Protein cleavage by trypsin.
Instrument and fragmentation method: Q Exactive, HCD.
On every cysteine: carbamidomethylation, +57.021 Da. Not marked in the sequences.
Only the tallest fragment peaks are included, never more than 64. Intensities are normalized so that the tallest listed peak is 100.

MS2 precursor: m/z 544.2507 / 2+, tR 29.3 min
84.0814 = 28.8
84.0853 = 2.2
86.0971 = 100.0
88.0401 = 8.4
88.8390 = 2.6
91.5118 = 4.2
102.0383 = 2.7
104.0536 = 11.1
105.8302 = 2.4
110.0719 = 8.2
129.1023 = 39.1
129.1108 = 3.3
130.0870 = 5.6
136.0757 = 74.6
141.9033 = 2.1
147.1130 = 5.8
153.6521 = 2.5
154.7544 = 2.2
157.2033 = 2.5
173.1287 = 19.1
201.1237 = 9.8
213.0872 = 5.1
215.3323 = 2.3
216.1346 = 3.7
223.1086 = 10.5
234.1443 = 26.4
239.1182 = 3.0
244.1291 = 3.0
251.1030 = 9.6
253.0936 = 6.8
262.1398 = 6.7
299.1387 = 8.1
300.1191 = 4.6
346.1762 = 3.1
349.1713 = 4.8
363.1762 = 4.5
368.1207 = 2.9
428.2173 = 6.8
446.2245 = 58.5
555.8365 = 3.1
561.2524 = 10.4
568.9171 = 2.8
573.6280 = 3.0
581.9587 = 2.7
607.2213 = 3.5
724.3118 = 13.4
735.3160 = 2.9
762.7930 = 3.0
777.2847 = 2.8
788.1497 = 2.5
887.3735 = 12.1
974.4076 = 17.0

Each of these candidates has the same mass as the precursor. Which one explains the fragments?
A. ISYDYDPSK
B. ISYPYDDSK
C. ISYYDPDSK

Answer: C
The b and y ions that match come to 7 for A, 7 for B and 9 for C.

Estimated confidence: high
Fragment annotation: 84.0814 (imm. K-NH3), 86.0971 (imm. L/I), 88.0401 (imm. D), 129.1023 (y1-H2O), 130.0870 (y1-NH3), 136.0757 (imm. Y), 147.1130 (y1), 173.1287 (a2), 201.1237 (b2), 213.0872 (internal DP), 216.1346 (y2-H2O), 223.1086 (internal SY-CO), 234.1443 (y2), 251.1030 (internal SY), 300.1191 (internal PDS), 346.1762 (b3-H2O), 349.1713 (y3), 428.2173 (y4-H2O), 446.2245 (y4), 561.2524 (y5), 724.3118 (y6), 887.3735 (y7), 974.4076 (y8)